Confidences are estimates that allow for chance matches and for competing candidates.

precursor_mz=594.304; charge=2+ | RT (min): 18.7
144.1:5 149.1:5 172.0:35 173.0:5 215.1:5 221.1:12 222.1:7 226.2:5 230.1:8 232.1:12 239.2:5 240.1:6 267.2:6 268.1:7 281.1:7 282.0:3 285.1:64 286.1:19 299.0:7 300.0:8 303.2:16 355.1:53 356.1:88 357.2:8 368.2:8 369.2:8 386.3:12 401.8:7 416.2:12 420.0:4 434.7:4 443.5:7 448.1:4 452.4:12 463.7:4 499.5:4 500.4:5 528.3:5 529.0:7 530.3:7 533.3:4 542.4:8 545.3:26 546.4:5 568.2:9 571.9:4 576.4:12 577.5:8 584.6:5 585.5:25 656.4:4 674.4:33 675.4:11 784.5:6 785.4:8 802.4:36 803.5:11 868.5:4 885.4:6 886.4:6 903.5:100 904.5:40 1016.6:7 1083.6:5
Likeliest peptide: NGLTQEELAGR (0.99)
Formula: C48H82N16O19
Share of listed intensity explained: 59%
Bonds covered: 8 of 10
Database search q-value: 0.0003
Neutral mass: 1186.593 Da
What each peak is: a2+ = 144.1, b2+ = 172.0, y2-NH3+ = 215.1, y2+ = 232.1, b3-H2O+ = 267.2, b3-NH3+ = 268.1, b3+ = 285.1, y3+ = 303.2, b4-H2O+ = 368.2, b4-NH3+ = 369.2, b4+ = 386.3, y7++ = 401.8, y4+ = 416.2, y8++ = 452.4, y5+ = 545.3, y5+ isotope = 546.4, p-H2O++ = 585.5, y6-H2O+ = 656.4, y6+ = 674.4, y6+ isotope = 675.4, y7-H2O+ = 784.5, y7-NH3+ = 785.4, y7+ = 802.4, y7+ isotope = 803.5, b8-NH3+ = 868.5, y8+ = 903.5, y8+ isotope = 904.5, y9+ = 1016.6

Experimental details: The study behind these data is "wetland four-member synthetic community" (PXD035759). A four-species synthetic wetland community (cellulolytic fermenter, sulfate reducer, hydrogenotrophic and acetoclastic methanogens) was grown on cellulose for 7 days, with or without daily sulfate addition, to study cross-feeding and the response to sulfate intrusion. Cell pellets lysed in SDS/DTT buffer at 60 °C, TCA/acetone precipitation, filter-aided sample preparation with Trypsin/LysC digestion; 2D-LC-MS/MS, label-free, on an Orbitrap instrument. Recorded for this sample: organism: Ruminiclostridium cellulolyticum + Desulfovibrio vulgaris + Methanospirillum hungatei + Methanosaeta concilii; strain: H10 + Hildenborough + JF-1 + GP6; material: cells (quad-culture cell pellet); medium: modified VM medium with 10 g/L cellulose. Proteins were subjected to digestion with trypsin. Measured on LTQ Orbitrap Elite (HCD). Fragment tolerance: 0.5 m/z.